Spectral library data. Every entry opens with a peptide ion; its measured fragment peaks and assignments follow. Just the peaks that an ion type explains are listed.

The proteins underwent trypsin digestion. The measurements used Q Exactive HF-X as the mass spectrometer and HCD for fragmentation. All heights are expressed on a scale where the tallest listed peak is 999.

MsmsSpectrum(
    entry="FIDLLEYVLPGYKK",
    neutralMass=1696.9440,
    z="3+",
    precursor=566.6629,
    ions=[
    (120.083,999,"imm F"),
    (129.104,135,"y1-H2O"),
    (136.078,296,"imm Y"),
    (147.115,54,"y1"),
    (201.126,256,"internal-ID-CO"),
    (215.142,60,"internal-LE-CO"),
    (227.178,47,"internal-LL"),
    (229.121,363,"internal-ID"),
    (233.168,915,"a2"),
    (243.137,161,"internal-LE"),
    (261.163,148,"b2"),
    (275.212,61,"y2"),
    (296.680,197,"y5^2"),
    (318.148,130,"internal-PGY"),
    (342.207,237,"internal-IDL"),
    (376.192,151,"b3"),
    (392.185,48,"internal-EYV"),
    (406.203,70,"internal-LEY"),
    (438.279,47,"y3"),
    (446.247,155,"internal-PGYK"),
    (471.249,134,"internal-DLLE"),
    (489.279,66,"b4"),
    (495.300,73,"y4"),
    (592.353,947,"y5"),
    (605.358,76,"y10^2"),
    (705.440,307,"y6"),
    (719.418,105,"y12^2"),
    (731.406,100,"b6"),
    (804.512,217,"y7"),
    (894.471,83,"b7"),
    (967.575,264,"y8"),
    (1096.615,222,"y9"),
    (1209.707,62,"y10")
]
)
Assignment confidence: 0.99

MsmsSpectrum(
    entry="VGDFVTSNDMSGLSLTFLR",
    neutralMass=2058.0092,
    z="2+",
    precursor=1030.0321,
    ions=[
    (120.083,303,"imm F"),
    (129.104,149,"a2"),
    (175.121,280,"y1"),
    (201.126,119,"internal-VT"),
    (219.152,124,"internal-FV-CO"),
    (247.148,205,"internal-FV"),
    (272.128,682,"b3"),
    (288.208,125,"y2"),
    (320.129,313,"internal-GDF"),
    (391.203,696,"a4"),
    (419.198,783,"b4"),
    (435.278,222,"y3"),
    (490.273,368,"a5"),
    (518.269,251,"b5"),
    (536.326,303,"y4"),
    (649.418,140,"y5"),
    (736.445,481,"y6"),
    (906.558,287,"y8"),
    (993.583,491,"y9"),
    (1124.627,338,"y10"),
    (1239.656,301,"y11"),
    (1353.701,382,"y12"),
    (1440.732,507,"y13"),
    (1541.784,999,"y14")
]
)
Assignment confidence: 0.90

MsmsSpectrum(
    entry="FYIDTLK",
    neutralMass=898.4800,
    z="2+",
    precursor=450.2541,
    ions=[
    (120.083,999,"imm F"),
    (129.104,75,"y1-H2O"),
    (130.088,38,"y1-NH3"),
    (136.078,410,"imm Y"),
    (147.115,99,"y1"),
    (260.200,73,"y2"),
    (283.148,556,"a2"),
    (311.143,64,"b2"),
    (312.158,49,"internal-IDT-H2O"),
    (330.170,107,"internal-IDT"),
    (361.249,139,"y3"),
    (476.275,115,"y4"),
    (571.348,43,"y5-H2O"),
    (589.364,515,"y5"),
    (752.430,233,"y6")
]
)
Assignment confidence: 0.99

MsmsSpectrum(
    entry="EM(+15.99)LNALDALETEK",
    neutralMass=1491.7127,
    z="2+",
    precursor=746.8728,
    ions=[
    (102.057,112,"a1"),
    (129.104,199,"y1-H2O"),
    (147.115,233,"y1"),
    (213.090,389,"b2-CH4SO"),
    (228.138,187,"internal-LN"),
    (229.122,115,"internal-LD"),
    (259.078,999,"b2-H2O"),
    (277.089,599,"b2"),
    (300.160,204,"internal-ALD"),
    (326.175,155,"b3-CH4SO"),
    (372.164,214,"b3-H2O"),
    (377.207,319,"y3"),
    (486.208,218,"b4-H2O"),
    (506.252,250,"y4"),
    (557.246,568,"b5-H2O"),
    (619.335,159,"y5"),
    (690.376,348,"y6"),
    (805.404,794,"y7"),
    (918.490,787,"y8"),
    (989.527,534,"y9"),
    (1103.571,519,"y10"),
    (1216.660,456,"y11")
]
)
Assignment confidence: 0.99